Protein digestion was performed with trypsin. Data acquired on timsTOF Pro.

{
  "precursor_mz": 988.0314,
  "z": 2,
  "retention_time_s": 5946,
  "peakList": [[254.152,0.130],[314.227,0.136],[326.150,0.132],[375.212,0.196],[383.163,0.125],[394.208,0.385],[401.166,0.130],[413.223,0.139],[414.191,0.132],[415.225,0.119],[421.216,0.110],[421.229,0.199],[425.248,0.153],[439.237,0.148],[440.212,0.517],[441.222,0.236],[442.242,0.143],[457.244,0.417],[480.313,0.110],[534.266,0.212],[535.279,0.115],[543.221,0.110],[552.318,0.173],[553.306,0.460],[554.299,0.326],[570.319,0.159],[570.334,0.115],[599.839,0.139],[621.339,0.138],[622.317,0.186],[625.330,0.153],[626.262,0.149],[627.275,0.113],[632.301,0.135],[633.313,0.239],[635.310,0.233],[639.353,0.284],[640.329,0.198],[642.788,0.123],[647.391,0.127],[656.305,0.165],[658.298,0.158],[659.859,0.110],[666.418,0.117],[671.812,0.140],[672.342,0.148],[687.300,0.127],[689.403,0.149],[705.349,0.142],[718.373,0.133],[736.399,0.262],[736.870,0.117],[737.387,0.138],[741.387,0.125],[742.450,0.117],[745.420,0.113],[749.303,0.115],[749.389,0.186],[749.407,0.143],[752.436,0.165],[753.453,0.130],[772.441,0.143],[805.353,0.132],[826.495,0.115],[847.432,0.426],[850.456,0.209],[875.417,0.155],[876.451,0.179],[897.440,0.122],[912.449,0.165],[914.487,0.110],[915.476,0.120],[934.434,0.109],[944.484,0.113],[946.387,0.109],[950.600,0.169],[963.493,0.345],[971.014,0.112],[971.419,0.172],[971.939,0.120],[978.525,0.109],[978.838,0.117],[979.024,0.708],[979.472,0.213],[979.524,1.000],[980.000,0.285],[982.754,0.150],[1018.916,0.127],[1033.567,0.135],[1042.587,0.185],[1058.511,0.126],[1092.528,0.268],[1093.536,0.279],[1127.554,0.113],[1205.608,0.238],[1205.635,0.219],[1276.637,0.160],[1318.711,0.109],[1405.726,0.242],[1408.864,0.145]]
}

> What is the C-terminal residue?
Lysine, symbol K.

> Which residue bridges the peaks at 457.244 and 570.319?
A difference of 113.075 is observed; it matches leucine or isoleucine (L/I), residue mass 113.084.

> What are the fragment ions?
m/z 534.266: y4
m/z 635.310: y5 +T
m/z 963.493: y8 +NTL
m/z 1092.528: y9 +E
m/z 1205.608: y10 +L
m/z 1318.711: y11 +I
m/z 659.859: y11(2+)
m/z 1405.726: y12 +S
m/z 457.244: b4
m/z 570.319: b5 +L
m/z 915.476: y16-NH3(2+)
m/z 326.150: b3-H2O
m/z 439.237: b4-H2O
m/z 440.212: b4-NH3
m/z 552.318: b5-H2O
m/z 553.306: b5-NH3
m/z 639.353: b6-H2O
m/z 640.329: b6-NH3
m/z 752.436: b7-H2O
m/z 979.024: parent-H2O(2+)
m/z 979.524: parent-NH3(2+)
m/z 1093.536: y9 13C

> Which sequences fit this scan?
QQSILSILENTLTNWSK
Posterior probability: 99%

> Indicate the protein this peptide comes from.
Uncharacterized protein (EDS130_LOCUS22494, A0A814ST14, Adineta ricciae), residues 180 to 196; the same sequence is also encoded elsewhere (other genes: 10).

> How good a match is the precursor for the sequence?
The error is +3.1 ppm relative to the theoretical m/z of 988.0284.

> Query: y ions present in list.
y4, y5, y8, y9, y10, y11 and y12.

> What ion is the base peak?
The ion at m/z 979.524 is parent-NH3(2+), corresponding to the whole peptide after loss of ammonia.